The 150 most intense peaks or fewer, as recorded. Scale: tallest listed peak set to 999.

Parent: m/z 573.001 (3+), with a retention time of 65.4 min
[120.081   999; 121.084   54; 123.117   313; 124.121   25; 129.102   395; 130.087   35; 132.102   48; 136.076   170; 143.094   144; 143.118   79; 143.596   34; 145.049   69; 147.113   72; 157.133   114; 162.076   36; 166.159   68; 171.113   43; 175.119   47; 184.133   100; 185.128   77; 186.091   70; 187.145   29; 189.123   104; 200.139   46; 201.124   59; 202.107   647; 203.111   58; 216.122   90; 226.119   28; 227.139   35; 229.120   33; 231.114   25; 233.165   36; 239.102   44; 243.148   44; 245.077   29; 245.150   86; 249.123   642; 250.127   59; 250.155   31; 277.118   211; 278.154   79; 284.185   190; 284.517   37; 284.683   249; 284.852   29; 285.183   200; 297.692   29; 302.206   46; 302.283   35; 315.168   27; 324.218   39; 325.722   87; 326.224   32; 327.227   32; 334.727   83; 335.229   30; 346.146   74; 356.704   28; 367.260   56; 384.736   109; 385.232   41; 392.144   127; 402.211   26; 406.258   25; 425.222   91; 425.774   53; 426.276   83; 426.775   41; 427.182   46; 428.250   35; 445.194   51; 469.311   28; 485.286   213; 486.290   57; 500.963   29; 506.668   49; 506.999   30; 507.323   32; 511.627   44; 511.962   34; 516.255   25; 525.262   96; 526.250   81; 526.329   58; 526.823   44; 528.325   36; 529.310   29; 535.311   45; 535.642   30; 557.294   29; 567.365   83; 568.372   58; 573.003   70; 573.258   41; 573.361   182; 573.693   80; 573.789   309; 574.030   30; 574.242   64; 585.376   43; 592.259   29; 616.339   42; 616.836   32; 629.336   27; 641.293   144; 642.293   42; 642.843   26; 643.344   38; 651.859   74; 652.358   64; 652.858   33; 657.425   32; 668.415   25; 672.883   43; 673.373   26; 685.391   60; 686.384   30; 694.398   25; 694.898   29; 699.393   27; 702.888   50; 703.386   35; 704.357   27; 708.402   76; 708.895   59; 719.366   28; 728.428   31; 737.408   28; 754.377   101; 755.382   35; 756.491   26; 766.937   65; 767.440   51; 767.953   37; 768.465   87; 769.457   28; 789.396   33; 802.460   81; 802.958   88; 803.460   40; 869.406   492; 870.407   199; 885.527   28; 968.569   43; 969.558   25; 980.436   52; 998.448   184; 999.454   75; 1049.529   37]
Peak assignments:
132.10 y1 +I
189.12 y2 +G
302.21 y3 +L
657.43 y6 +NKI
756.49 y7 +V
885.53 y8 +E
507.32 y9++ +K
702.89 y12++ +DEF
766.94 y13++ +K
511.63 y13+++
802.46 y14++ +A
185.13 b2 +IA
428.25 b4 +KD
557.29 b5 +E
704.36 b6 +F
651.86 b11++
708.40 b12++ +I
171.11 y2-H2O
642.84 b11-H2O++
643.34 b11-NH3++
699.39 b12-H2O++
157.13 a2
573.00 precursor+++
120.08 imm. F
121.08 imm. F isotope
511.96 y13+++ isotope
652.36 b11++ isotope
652.86 b11++ 2nd isotope
703.39 y12++ isotope
767.44 y13++ isotope
802.96 y14++ isotope
803.46 y14++ 2nd isotope
Suggested sequence: IAKDEFKEVNKILGI - firm
Modifications: none
Calculated monoisotopic mass: 1715.9822 Da
Intensity explained: 21%
Backbone bonds with an ion: 13 of 14
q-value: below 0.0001
Species: Ectocarpus siliculosus
Observed mass: 1715.981 Da
Order not fixed by the main ion series: N10-K11
Probably co-isolated: FEDIDTFMK, charge 2, m/z 573.26; its peaks: y1 147.11, b2 277.12, y2 278.15, b3 392.14, y3 425.22, y5 641.29, y6 754.38, y7 869.41, y8 998.45

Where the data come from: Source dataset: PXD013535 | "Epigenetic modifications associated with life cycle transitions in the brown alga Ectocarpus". This sample is of Ectocarpus siliculosus origin. Proteins were subjected to digestion with trypsin. Precursors were fragmented using HCD; instrument: Q Exactive HF-X.